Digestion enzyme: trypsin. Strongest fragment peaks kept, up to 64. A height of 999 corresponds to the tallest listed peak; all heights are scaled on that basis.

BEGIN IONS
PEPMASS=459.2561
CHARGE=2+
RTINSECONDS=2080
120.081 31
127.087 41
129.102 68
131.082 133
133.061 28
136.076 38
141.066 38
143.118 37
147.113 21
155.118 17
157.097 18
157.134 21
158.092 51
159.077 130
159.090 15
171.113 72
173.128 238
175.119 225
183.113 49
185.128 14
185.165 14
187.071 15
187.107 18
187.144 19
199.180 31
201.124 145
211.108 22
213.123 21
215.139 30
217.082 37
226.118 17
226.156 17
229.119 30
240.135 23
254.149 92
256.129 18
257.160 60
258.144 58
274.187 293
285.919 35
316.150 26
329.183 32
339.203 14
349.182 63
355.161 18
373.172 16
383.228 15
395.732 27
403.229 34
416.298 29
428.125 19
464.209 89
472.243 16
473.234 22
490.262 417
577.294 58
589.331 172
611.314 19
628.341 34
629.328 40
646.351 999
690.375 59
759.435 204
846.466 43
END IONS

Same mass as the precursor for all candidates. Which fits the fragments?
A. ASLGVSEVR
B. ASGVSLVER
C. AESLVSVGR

A, peptide ASLGVSEVR.

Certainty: almost certain, 99%
Identified fragments: y1 +R at 175.119 | y2 +V at 274.187 | y3 +E at 403.229 | y4 +S at 490.262 | y5 +V at 589.331 | y6 +G at 646.351 | y7 +L at 759.435 | y8 +S at 846.466 | b2 +AS at 159.077 | b4 +LG at 329.183 | y1-NH3 at 158.092 | y2-NH3 at 257.160 | y4-NH3 at 473.234 | y6-H2O at 628.341 | y6-NH3 at 629.328 | b2-H2O at 141.066 | b3-H2O at 254.149 | a2 at 131.082 | internal-GV-CO at 129.102 | internal-LG-CO at 143.118 | internal-GV at 157.097 | internal-LG at 171.113 | internal-SL-CO at 173.128 | internal-SL-H2O at 183.113 | internal-VS at 187.107 | internal-SL at 201.124 | internal-EV-H2O at 211.108 | internal-SE at 217.082 | internal-EV at 229.119 | internal-SLG-H2O at 240.135 | internal-SLG at 258.144 | internal-VSE at 316.150 | internal-GVSE at 373.172